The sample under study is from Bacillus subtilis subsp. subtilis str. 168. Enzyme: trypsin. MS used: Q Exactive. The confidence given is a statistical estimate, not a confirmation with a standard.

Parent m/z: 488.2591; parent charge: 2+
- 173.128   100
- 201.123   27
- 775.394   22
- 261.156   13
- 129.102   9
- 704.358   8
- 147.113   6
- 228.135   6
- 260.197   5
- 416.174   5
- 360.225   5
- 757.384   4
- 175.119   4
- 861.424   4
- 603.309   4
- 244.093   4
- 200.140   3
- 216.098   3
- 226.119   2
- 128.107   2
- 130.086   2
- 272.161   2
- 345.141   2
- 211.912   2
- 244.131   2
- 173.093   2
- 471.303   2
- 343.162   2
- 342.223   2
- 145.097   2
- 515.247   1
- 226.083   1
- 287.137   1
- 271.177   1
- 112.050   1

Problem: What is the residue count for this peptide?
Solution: 9 residues.

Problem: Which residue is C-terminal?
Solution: Lysine [K].

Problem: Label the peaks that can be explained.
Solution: 147.113 [y1], 261.156 [y2], 360.225 [y3], 603.309 [y5], 704.358 [y6], 775.394 [y7], 201.123 [b2], 272.161 [b3], 129.102 [y1-H2O], 130.086 [y1-NH3], 244.131 [y2-NH3], 757.384 [y7-H2O], 173.128 [a2], 145.097 [int. AT-CO], 173.093 [int. AT], 216.098 [int. TN], 226.083 [int. NE-H2O], 244.093 [int. NE], 287.137 [int. ATN], 343.162 [int. NEV], 345.141 [int. TNE]

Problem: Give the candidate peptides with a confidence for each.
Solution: SLATNEVNK - 0.99

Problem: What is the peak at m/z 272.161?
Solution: m/z 272.161, ion b3, the first 3 residues (SLA), charge 1+.

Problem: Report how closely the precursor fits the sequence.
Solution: The theoretical value, m/z 488.2589, yields a relative error of +0.4 ppm.

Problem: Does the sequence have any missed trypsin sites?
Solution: None were missed.